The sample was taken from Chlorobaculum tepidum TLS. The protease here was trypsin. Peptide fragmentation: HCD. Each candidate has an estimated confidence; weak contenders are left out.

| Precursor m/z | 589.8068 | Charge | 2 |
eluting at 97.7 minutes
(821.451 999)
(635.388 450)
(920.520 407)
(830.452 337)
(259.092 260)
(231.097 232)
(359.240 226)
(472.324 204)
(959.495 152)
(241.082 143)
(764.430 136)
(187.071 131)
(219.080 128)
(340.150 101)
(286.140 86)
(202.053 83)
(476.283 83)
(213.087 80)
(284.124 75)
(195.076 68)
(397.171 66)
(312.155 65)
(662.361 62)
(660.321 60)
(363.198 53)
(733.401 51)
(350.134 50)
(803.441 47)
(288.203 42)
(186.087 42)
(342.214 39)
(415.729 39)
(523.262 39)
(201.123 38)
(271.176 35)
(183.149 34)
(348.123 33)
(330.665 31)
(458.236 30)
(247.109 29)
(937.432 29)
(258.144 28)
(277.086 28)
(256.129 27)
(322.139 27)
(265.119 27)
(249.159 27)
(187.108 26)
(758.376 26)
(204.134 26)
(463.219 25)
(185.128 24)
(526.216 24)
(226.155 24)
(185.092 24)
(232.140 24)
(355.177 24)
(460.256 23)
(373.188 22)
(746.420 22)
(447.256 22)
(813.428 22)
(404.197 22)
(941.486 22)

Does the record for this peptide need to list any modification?
No, there is none to report.

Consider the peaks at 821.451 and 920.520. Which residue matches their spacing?
The gap is 99.069, which matches valine (V), residue mass 99.068.

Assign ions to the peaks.
y_2 +IR	288.20
y_3 +A	359.24
y_4 +I	472.32
y_5 +Y	635.39
y_6 +E	764.43
y_7 +G	821.45
y_8 +V	920.52
b_2 +EE	259.09
y_2-NH3	271.18
y_3-NH3	342.21
y_6-H2O	746.42
y_7-H2O	803.44
b_2-H2O	241.08
b_3-H2O	340.15
b_4-H2O	397.17
b_5-H2O	526.22
a_2	231.10
internal-IA	185.13
internal-GE	187.07
internal-EVG	286.14
internal-GEY	350.13
internal-GEYI	463.22

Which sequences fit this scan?
EEVGEYIAIR
Match confidence: confident, 99%

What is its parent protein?
Protein TolB homolog (CT0636, Q8KEQ0), residues 28 to 37.

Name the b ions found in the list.
b2.